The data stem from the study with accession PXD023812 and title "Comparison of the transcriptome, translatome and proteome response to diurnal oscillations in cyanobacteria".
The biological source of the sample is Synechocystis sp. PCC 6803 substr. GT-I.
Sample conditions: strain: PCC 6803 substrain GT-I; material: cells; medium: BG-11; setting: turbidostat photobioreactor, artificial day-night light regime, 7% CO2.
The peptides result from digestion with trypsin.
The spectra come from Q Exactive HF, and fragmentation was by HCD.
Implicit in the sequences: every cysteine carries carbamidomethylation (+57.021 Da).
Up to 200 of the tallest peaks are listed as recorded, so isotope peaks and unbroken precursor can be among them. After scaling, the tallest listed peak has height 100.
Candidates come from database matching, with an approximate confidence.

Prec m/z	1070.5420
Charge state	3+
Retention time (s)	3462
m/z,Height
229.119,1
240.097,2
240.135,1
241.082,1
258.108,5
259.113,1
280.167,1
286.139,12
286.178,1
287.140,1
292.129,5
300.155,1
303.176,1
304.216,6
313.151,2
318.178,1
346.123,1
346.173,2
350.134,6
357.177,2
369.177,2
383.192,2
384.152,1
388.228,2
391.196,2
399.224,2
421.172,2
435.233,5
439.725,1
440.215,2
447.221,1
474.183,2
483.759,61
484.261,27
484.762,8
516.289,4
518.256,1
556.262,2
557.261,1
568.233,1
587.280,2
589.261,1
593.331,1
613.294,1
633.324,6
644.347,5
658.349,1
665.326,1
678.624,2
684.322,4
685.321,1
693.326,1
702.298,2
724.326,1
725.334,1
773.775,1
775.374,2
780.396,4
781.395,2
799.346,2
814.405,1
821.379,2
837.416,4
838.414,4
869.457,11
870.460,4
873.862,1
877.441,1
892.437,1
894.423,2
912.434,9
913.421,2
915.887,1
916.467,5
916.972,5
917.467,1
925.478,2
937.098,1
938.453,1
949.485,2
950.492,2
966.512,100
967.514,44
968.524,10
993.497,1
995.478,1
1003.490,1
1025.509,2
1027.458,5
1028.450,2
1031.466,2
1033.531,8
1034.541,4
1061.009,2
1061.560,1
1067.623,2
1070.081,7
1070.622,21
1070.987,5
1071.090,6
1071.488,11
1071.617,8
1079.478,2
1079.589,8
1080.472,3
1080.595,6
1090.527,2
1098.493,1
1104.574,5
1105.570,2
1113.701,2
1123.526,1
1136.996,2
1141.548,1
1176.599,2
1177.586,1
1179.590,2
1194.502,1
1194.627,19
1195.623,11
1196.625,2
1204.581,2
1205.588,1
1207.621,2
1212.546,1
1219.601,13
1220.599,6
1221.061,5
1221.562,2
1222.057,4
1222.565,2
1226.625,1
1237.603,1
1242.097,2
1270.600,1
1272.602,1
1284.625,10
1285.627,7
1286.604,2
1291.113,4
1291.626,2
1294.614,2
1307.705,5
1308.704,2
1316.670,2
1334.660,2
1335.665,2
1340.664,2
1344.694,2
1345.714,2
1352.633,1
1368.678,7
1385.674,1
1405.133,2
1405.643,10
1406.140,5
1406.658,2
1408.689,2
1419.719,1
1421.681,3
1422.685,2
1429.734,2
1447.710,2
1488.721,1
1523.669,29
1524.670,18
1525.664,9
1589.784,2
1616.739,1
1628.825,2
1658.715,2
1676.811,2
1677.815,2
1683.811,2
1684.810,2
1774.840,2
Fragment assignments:
y8 966.512
y8++ 483.759
y8 isotope 967.514
y8++ isotope 484.261
y10 1194.627
b11 1219.601
int. VAD 286.139
y10 isotope 1195.623
y7 869.457
y8 2nd isotope 968.524
y8++ 2nd isotope 484.762
y9 1079.589
b9 1033.531
b11 isotope 1220.599
b5 633.324
y9 isotope 1080.595
int. QE 258.108
int. YQ 292.129
b10 1104.574
y7++ 435.233
y11 1307.705
b8-H2O 916.467
y5 644.347
int. PLSEEQ 684.322
y14-H2O++ 838.414
b9 isotope 1034.541
b6 780.396
b7 837.416
y4 516.289
y7 isotope 870.460
y14-NH3 1676.811
y14-NH3 isotope 1677.815
y11 isotope 1308.704
int. PVAD 383.192
int. PLSEE 556.262
y3 388.228
int. QE-H2O 240.097
int. YQE 421.172
b13 1429.734
b6 isotope 781.395
y10-H2O 1176.599
int. SEEQ 474.183
y8-NH3 949.485
y25-H2O++ 1408.689
b10 isotope 1105.570
int. QID 357.177
y8-NH3 isotope 950.492
y10 2nd isotope 1196.625
int. VYQ 391.196
b16 1774.840
int. VAD isotope 287.140
int. PLSEE isotope 557.261
int. PVADPL 593.331
b8-H2O isotope 917.467
int. PLSEEQ isotope 685.321
int. ID 229.119
y10-NH3 1177.586
int. QE isotope 259.113
int. SEE 346.123
Call: IVYQEFGPVADPLSEEQIDLPPQQQNVR
Assignment confidence: very high
PTMs: none
Theoretical neutral mass: 3208.6041 Da
Intensity explained: 57%
Protein's organism: Synechocystis sp.
Precursor neutral mass: 3208.604 Da